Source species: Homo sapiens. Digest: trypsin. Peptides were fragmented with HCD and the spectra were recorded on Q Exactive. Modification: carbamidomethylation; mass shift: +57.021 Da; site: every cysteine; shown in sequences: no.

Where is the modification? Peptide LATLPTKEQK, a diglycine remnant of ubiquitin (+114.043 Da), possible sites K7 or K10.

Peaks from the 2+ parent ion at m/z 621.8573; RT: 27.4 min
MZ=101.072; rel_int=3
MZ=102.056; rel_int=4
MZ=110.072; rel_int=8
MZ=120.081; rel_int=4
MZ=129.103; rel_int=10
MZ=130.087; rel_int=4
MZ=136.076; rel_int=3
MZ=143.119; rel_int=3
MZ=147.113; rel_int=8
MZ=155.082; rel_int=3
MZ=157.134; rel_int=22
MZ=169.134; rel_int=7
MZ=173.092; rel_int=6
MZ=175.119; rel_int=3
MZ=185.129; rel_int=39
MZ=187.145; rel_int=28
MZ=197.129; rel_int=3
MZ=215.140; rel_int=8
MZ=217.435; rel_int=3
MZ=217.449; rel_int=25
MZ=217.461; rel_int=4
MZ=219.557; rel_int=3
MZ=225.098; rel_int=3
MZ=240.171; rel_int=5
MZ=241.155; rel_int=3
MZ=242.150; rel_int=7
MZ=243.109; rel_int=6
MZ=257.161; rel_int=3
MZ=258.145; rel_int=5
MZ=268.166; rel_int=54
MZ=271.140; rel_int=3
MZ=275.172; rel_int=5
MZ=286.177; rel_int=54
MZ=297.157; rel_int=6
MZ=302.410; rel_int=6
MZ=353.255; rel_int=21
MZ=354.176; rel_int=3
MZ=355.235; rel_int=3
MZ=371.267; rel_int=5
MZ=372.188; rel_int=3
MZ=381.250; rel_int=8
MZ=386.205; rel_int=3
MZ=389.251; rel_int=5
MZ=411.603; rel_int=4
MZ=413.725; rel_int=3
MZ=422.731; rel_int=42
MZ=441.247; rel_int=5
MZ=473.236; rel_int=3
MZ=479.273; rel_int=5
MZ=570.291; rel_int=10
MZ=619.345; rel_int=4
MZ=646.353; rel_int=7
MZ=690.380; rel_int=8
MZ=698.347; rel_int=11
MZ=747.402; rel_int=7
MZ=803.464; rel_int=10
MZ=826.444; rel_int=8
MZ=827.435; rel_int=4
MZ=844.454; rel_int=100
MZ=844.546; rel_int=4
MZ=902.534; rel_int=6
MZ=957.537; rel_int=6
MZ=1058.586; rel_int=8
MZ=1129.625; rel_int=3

Site = K7; peptide = LATLPTK(gg)EQK. The assignment to K7 agrees with y1 at 147.113 and y2 at 275.172, while the assignment to K10 does not.

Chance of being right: 0.99
Peak identities: 147.113 [y1], 275.172 [y2], 646.353 [y4], 747.402 [y5], 844.454 [y6], 422.731 [y6^2], 957.537 [y7], 479.273 [y7^2], 1058.586 [y8], 1129.625 [y9], 185.129 [b2], 286.177 [b3], 129.103 [y1-H2O], 130.087 [y1-NH3], 257.161 [y2-H2O], 258.145 [y2-NH3], 386.205 [y3-H2O], 826.444 [y6-H2O], 827.435 [y6-NH3], 413.725 [y6-H2O^2], 268.166 [b3-H2O], 381.250 [b4-H2O], 157.134 [a2], 155.082 [int(AT-H2O)], 173.092 [int(AT)], 187.145 [int(TL-CO)], 197.129 [int(TL-H2O)], 215.140 [int(TL)], 354.176 [int(K(gg)E-H2O)], 372.188 [int(K(gg)E)], 441.247 [int(PTK(gg))], 473.236 [int(TK(gg)E)], 570.291 [int(PTK(gg)E)], 698.347 [int(PTK(gg)EQ)], 101.072 [immonium Q], 102.056 [immonium E]